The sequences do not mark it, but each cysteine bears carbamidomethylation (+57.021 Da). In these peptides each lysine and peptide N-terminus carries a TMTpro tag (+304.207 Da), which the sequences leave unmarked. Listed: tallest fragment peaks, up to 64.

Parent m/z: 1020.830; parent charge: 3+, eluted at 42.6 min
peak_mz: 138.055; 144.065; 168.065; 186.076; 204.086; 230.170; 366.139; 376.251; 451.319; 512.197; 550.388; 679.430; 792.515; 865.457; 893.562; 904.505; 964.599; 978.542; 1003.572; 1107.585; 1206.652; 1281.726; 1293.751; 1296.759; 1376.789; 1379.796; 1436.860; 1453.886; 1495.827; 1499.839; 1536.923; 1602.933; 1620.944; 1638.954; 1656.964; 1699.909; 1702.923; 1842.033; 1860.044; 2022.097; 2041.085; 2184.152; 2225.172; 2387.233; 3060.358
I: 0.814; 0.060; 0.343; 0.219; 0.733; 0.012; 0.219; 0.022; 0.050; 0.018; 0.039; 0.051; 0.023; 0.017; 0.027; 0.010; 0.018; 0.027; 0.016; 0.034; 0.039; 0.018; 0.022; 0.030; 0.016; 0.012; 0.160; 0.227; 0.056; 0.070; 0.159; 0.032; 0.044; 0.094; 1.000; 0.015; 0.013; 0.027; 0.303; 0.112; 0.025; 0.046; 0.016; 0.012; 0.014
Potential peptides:
1. AN[Glycan:HexNAc4Hex4Fuc1]ATIEVK (90%)
PTMs: an N-glycan of composition HexNAc4Hex4Fuc1 on N2; Elemental formula: C114[13C]14H216N16[15N]4O63; Calculated mass: 3059.4664 Da; Cleavages seen: 7 of 7; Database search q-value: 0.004; Protein match: Neuroplastin (Nptn, P97546); Protein positions: 227-234; Residues whose order the peaks leave open: none
Matched peaks: 138.06 is HexNAc fragment oxonium | 144.07 is HexNAc fragment oxonium | 168.07 is HexNAc-2H2O oxonium | 186.08 is HexNAc-H2O oxonium | 204.09 is HexNAc oxonium | 366.14 is HexHexNAc oxonium | 376.25 is b1 | 451.32 is y1 | 512.20 is HexHexNAcFuc oxonium | 550.39 is y2 | 679.43 is y3 | 792.52 is y4 | 893.56 is y5 | 904.51 is b6 | 964.60 is y6 | 1003.57 is b7 | 1453.89 is Y0 | 1656.96 is Y1 | 1860.04 is Y2 | 2022.10 is Y3 | 2184.15 is Y4

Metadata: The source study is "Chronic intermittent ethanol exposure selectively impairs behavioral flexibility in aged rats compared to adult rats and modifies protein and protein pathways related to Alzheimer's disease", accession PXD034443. The sample was taken from Rattus norvegicus. Recorded for this sample: material: hippocampus; time: aged (70 weeks old at start); tmt mix: ethanol gavage and water gavage rats; fraction: 23. Proteolysis: trypsin. Spectra from Q Exactive HF.